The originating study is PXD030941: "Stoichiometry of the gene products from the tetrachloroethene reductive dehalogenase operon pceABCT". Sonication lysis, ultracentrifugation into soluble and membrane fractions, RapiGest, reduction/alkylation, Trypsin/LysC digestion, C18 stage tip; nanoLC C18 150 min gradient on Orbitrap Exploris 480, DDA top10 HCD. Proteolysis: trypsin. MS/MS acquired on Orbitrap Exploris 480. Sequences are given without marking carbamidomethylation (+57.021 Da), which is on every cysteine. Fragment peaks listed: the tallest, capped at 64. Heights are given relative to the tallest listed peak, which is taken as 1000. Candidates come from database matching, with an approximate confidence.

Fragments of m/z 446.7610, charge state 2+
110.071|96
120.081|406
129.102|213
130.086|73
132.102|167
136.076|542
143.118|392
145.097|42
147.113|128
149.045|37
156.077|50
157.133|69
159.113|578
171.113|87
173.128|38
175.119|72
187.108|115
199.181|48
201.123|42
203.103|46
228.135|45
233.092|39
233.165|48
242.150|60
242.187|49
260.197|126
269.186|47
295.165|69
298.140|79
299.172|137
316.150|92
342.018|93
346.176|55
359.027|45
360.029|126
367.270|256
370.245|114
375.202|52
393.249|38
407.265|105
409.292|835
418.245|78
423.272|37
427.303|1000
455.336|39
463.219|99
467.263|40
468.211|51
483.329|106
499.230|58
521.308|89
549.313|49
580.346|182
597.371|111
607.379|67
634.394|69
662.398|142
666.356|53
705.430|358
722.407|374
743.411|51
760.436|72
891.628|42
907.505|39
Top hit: AVDSLFIK
Confidence: 98%
Modifications: none; Chemical formula: C42H69N9O12; Theoretical neutral mass: 891.5066 Da; Precursor error: +1.0 ppm; Share of listed intensity explained: 23%; Bonds covered: 5 of 7; Observed mass: 891.507 Da; Order not shown by the fragments: A1-V2, S4-L5
Fragment annotation:
147.11  y(1)+
260.20  y(2)+
407.27  y(3)+
607.38  y(5)+
722.41  y(6)+
171.11  b(2)+
129.10  y(1)-H2O+
130.09  y(1)-NH3+
242.19  y(2)-H2O+
143.12  a(2)+
120.08  immonium F